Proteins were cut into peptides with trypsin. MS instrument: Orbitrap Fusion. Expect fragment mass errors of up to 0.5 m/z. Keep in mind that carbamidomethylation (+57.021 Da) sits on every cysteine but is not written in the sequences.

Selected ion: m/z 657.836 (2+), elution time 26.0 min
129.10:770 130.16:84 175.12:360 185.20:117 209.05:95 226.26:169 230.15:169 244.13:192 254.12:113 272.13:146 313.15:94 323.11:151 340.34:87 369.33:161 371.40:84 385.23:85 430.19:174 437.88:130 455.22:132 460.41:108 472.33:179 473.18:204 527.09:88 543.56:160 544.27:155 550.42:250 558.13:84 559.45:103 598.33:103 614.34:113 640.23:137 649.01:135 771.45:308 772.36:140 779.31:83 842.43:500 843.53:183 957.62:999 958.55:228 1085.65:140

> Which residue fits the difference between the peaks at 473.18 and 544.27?
A difference of 71.09 is observed; it matches alanine (A), residue mass 71.04.

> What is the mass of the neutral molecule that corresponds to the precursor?
Subtract 1.00728 from the m/z and multiply the result by 2: 1313.657 Da.

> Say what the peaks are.
- y1+, 175.12
- b2+, 230.15
- b4-H2O+, 455.22
- y4+, 460.41
- b4+, 473.18
- y10++, 543.56
- b5+, 544.27
- y5+, 559.45
- precursor-H2O++, 649.01
- y7+, 771.45
- y7+ iso1, 772.36
- y8+, 842.43
- y8+ iso1, 843.53
- y9+, 957.62
- y9+ iso1, 958.55
- y10+, 1085.65

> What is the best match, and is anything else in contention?
1. NDKDADPVAITR - confident